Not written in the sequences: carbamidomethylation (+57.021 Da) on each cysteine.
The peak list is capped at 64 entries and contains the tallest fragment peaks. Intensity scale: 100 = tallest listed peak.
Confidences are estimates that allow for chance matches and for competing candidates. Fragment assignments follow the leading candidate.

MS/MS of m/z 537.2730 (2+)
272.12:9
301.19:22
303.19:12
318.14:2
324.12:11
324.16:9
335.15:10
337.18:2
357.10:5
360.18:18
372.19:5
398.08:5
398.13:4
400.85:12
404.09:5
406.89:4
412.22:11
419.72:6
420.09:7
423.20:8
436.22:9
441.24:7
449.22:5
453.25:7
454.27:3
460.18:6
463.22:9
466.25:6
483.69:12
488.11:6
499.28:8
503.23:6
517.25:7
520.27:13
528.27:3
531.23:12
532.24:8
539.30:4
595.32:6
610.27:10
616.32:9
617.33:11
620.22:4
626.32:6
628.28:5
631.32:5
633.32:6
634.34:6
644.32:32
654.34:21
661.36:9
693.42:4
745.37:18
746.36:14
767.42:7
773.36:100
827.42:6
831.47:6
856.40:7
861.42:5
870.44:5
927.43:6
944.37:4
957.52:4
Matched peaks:
773.36	b6
644.32	b5
301.19	y3
745.37	a6
531.23	b4
412.22	y4-H2O
616.32	a5
927.43	b8
528.27	p-H2O^2
Proposed sequence: CRDVLEPGK, probability 0.90
Mods: only the fixed ones | Elemental formula: C44H76N14O15S | Calculated monoisotopic mass: 1072.5335 Da | Bonds covered: 4 of 8 | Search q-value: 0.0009 | Taxon: Caulobacter vibrioides | Order not shown by the fragments: C1-V4, P7-G8

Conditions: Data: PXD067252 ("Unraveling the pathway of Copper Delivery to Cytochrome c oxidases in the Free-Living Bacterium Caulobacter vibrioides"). The sample was taken from Caulobacter vibrioides NA1000. Recorded for this sample: strain: NA1000; material: whole cells. Peptides were generated by digestion with trypsin. Instrument of acquisition: timsTOF Pro.